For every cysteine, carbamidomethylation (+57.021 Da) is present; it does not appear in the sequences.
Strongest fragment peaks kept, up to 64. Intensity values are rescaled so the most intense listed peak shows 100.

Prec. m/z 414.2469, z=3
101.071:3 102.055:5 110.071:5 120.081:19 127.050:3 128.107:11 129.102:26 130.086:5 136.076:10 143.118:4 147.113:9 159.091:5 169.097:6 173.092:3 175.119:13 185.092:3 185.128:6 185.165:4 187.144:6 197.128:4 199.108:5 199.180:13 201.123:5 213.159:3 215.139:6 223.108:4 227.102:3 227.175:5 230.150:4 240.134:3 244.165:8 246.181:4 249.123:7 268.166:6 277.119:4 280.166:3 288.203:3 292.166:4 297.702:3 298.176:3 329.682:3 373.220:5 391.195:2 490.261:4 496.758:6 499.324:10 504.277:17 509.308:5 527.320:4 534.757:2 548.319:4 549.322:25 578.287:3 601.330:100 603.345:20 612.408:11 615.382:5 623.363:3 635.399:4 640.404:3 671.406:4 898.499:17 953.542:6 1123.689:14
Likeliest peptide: ITKPSIPESIR
Estimated probability: 99%
Modified residues: none
Elemental formula: C55H97N15O17
Theoretical neutral mass: 1239.7187 Da
Explained intensity: 41%
Neutral mass: 1239.719 Da
Identified fragments: y5 (601.330); y4 (504.277); y8 (898.499); y1 (175.119); a6 (612.408); a5 (499.324); b2 (215.139); a2 (187.144); b5-H2O (509.308); imm E (102.055); b2-H2O (197.128); y5-H2O^2 (292.166); b5 (527.320); b6 (640.404); internal PSI-H2O (280.166); y2 (288.203); internal PSI (298.176)

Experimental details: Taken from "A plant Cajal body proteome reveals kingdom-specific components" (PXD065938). The sample was sourced from Nicotiana benthamiana. The sample: material: leaf nuclear fractions and isolated Cajal bodies; extract: fluorescence-activated sorted nuclei and particles, crosslink reversed; method: label-free, Orbitrap Exploris 480, top20 HCD; pooled peak list. Cleavage enzyme: trypsin. These are deconvoluted peaks, so an ion of higher charge, the precursor included, can appear at its 1+ m/z.